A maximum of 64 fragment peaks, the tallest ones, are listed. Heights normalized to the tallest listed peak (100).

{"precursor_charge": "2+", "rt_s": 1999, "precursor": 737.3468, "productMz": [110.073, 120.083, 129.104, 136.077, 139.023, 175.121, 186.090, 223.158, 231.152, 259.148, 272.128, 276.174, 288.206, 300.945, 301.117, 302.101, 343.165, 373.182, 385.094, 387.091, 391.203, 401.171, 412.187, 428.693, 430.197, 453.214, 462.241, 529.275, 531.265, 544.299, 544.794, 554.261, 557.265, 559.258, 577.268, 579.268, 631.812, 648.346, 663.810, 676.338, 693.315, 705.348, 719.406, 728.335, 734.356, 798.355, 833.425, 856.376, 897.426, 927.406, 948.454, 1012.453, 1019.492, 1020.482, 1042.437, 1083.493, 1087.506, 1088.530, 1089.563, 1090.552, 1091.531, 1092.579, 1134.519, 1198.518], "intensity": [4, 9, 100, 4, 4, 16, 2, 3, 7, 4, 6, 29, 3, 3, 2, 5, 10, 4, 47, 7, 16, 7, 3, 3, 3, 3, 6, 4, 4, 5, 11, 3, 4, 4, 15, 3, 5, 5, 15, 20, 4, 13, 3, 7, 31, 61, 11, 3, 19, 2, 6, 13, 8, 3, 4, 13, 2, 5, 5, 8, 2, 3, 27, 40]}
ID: FKDADVPM[+15.9949]TYDR (secure, 99%)
Formula: C64H96N16O22S
Mass error: +12.5 ppm
Intensity explained: 60%
Backbone bonds with an ion: 9 of 11
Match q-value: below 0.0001
Order taken from the database: P7-M8, Y10-D11
Peak labels: 120.08 immonium F | 136.08 immonium Y | 175.12 y(1) | 259.15 b(2)-NH3 | 276.17 b(2) | 302.10 DAD internal | 391.20 b(3) | 401.17 DADV internal | 430.20 KDAD internal | 453.21 y(3) | 462.24 b(4) | 554.26 y(4) | 559.26 b(5)-H2O | 577.27 b(5) | 631.81 y(11)-CH4SO^2 | 648.35 a(6) | 663.81 y(11)^2 | 676.34 b(6) | 705.35 precursor-CH4SO^2 | 728.34 precursor-H2O^2 | 734.36 y(6)-CH4SO | 798.36 y(6) | 833.43 y(7)-CH4SO | 897.43 y(7) | 948.45 y(8)-CH4SO | 1012.45 y(8) | 1019.49 y(9)-CH4SO | 1083.49 y(9) | 1134.52 y(10)-CH4SO | 1198.52 y(10)

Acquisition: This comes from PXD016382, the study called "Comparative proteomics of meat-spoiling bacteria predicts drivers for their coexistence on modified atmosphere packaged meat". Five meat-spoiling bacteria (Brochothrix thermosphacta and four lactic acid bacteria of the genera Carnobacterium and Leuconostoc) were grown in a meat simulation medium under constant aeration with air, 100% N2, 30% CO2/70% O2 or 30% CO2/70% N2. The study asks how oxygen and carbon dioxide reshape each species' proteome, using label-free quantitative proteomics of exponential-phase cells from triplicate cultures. Recorded for this sample: material: bacterial cells; medium: meat simulation medium; time: exponential growth phase. The protease used was trypsin. Mass spectrometer Q Exactive HF-X, fragmentation HCD.